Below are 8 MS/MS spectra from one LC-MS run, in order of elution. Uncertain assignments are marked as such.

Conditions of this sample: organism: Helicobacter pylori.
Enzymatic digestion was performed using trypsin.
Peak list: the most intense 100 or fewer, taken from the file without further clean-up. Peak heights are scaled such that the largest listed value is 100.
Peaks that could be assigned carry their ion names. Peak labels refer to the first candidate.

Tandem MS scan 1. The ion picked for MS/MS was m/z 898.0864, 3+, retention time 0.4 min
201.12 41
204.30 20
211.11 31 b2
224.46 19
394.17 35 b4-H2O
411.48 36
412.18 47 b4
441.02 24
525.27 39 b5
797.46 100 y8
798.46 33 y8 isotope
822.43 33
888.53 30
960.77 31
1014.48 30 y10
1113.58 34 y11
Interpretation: LN[Ammonia-loss]SNIYNTGDC[Carbamidomethyl]TGSVVGC[Carbamidomethyl]PPGLTANK
Est. probability: 30%
Not ruled out: LNSN[Ammonia-loss]IYNTGDC[Carbamidomethyl]TGSVVGC[Carbamidomethyl]PPGLTANK (10%)

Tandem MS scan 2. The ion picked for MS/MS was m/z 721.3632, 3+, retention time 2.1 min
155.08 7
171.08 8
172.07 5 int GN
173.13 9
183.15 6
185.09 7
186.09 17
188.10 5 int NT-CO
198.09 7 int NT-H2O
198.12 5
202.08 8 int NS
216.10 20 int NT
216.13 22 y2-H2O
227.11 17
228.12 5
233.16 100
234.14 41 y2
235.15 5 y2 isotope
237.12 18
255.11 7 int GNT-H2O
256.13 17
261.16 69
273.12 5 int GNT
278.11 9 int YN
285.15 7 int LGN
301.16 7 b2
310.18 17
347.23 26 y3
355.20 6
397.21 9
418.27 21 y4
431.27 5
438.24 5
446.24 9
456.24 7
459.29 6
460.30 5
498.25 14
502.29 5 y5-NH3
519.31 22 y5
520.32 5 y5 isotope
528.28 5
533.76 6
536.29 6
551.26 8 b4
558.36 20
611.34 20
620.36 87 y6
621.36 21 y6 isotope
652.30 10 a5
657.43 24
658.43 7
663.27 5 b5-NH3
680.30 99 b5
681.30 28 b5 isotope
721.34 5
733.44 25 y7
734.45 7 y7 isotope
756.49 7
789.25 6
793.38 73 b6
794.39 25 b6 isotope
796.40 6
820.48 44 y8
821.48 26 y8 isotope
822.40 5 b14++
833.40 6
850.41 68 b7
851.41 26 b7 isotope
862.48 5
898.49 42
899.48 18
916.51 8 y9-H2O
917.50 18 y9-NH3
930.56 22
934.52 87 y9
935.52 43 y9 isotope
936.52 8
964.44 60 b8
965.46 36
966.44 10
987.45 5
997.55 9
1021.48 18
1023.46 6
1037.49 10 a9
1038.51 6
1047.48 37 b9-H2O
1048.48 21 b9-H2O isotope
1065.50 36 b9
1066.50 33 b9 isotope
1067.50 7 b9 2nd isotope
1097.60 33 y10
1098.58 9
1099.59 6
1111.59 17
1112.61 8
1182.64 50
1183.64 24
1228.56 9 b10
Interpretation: [Carbamidomethyl]-SRYSELGNTYNSITTALSK
Est. probability: 70%

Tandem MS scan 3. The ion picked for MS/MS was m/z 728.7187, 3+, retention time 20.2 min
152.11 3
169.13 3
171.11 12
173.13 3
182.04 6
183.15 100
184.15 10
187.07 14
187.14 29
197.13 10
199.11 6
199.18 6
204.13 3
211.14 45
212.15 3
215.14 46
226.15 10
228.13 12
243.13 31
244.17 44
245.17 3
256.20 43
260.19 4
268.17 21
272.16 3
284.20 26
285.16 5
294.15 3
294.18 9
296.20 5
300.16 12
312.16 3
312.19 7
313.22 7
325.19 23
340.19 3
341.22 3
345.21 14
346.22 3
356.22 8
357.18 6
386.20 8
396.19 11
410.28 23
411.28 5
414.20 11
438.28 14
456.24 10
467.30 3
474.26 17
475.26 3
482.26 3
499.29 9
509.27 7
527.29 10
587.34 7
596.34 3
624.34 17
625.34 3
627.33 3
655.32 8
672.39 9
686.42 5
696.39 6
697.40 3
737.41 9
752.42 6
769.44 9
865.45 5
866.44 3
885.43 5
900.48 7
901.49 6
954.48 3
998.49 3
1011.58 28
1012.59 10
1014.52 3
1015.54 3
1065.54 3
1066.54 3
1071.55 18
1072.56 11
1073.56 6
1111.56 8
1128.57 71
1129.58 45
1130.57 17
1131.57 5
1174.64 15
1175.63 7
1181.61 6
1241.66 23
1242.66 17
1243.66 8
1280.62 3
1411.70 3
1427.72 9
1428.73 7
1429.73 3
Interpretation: no confident match

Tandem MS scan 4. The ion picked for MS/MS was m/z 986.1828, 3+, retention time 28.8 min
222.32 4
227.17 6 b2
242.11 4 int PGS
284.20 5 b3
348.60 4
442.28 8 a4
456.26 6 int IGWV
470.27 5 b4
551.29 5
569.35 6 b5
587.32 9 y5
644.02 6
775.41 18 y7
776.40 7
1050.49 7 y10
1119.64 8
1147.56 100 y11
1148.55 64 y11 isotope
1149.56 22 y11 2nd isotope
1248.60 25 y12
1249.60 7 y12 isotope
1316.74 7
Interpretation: LIGWVGGVTH[Oxidation]VIDTGSVTPGSMSTGQVQR with an M+1 precursor
Est. probability: 65%
Not ruled out: LIGW[Oxidation]VGGVTHVIDTGSVTPGSMSTGQVQR with an M+1 precursor (20%)

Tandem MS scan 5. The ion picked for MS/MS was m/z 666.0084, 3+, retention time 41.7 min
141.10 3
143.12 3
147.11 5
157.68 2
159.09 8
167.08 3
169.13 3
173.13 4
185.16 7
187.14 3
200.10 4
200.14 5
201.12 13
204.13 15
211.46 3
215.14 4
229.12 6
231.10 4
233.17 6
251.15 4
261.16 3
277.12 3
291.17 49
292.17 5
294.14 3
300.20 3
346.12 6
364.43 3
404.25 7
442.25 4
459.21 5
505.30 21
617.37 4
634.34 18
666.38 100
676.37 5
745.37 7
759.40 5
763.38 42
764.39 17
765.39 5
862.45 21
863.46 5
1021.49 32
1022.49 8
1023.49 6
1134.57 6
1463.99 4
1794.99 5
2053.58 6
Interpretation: unknown

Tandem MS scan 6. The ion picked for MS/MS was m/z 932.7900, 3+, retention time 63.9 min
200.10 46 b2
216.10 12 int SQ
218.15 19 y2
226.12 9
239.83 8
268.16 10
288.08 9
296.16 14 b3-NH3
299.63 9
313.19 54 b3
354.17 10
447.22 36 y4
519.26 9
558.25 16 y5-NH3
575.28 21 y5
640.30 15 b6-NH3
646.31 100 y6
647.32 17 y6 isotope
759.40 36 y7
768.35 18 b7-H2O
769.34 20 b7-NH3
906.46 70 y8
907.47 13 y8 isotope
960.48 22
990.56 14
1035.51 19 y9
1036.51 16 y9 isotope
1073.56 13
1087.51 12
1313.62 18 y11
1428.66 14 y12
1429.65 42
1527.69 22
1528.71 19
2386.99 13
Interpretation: QALSQEEIQNKVDFMEFLAQNN[Deamidated]AK
Est. probability: 85%
Not ruled out: QALSQEEIQNKVDFMEFLAQN[Deamidated]NAK (15%)
Formula: C121H190N32O42S | Stretches of unproven order: Q1-A2, S4-V12, F14-M15, N21-N22, A23-K24

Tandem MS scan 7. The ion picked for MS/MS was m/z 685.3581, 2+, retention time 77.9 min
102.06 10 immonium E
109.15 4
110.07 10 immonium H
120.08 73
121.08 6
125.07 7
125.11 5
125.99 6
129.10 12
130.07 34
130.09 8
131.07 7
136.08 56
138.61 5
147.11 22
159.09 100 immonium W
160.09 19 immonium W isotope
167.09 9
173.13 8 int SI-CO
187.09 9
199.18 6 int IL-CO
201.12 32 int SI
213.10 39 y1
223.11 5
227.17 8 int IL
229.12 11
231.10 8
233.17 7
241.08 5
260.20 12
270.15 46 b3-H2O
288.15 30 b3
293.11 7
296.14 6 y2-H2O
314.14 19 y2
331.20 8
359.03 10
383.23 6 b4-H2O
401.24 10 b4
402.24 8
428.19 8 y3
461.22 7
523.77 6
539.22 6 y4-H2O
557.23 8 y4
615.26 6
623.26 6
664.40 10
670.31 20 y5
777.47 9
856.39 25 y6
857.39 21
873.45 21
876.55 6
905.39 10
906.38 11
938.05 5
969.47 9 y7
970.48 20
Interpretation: SSILLWLENTH[Carbamidomethyl]
Est. probability: 90%
Formula: C62H96N16O19 | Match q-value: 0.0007 | Stretches of unproven order: S1-I3

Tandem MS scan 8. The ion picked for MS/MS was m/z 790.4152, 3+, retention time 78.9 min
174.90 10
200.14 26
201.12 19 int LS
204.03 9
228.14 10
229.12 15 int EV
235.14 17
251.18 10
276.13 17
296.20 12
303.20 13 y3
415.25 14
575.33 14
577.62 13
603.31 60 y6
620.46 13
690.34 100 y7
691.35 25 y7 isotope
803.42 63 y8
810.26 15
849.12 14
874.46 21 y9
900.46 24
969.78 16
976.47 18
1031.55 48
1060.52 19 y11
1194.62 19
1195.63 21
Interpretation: EILNPHEVLYVADALSGQDGVK with an M+2 precursor
Est. probability: 90%
Formula: C105H167N27O35 | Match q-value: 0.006 | Stretches of unproven order: E1-V11, A12-D13, G17-D19, G20-K22